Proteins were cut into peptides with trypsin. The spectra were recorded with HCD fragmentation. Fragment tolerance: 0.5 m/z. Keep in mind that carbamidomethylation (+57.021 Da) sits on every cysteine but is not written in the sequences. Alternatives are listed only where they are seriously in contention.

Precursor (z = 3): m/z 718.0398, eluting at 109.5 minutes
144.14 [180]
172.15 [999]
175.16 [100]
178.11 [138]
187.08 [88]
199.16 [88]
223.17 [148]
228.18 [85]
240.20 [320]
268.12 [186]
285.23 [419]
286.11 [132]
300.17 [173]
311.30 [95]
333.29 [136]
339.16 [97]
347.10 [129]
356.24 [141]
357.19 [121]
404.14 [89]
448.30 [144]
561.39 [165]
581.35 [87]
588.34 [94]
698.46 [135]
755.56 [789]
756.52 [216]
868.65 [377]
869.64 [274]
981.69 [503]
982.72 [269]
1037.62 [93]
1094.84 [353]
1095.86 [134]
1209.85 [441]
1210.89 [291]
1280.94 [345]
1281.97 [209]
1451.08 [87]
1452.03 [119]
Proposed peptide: no confident match